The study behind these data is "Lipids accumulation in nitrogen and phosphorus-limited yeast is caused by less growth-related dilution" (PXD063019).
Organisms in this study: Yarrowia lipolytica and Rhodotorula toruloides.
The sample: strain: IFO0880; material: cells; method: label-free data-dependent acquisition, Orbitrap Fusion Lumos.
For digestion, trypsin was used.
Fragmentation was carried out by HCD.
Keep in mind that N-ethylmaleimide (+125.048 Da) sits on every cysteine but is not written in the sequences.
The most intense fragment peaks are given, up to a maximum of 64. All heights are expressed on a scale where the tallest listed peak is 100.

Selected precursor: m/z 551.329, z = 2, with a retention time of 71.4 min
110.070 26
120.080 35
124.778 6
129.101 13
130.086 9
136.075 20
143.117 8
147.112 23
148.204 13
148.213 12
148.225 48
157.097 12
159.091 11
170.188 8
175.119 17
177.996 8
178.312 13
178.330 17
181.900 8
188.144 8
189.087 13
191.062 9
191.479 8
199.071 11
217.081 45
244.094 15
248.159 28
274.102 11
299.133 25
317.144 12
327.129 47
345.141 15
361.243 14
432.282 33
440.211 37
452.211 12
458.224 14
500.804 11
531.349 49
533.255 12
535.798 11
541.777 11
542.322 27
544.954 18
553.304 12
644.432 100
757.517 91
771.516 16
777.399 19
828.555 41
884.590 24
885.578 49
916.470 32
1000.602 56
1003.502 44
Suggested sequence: TDGALLVALTK, 0.99
Monoisotopic mass: 1100.6441 Da; Bonds covered: 10 of 10; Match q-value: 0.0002; Order taken from the database: none
Peak identities:
ion	m/z
y_1-H2O	129.101
y_1-NH3	130.086
y_1	147.112
a_2	189.087
b_2-H2O	199.071
b_2	217.081
DGA internal	244.094
y_2	248.159
b_3	274.102
a_4	317.144
b_4-H2O	327.129
b_4	345.141
y_3	361.243
y_4	432.282
b_5-H2O	440.211
b_5	458.224
y_10^2	500.804
y_5	531.349
p-H2O^2	542.322
b_6-H2O	553.304
y_6	644.432
y_7	757.517
y_8	828.555
y_9	885.578
y_10	1000.602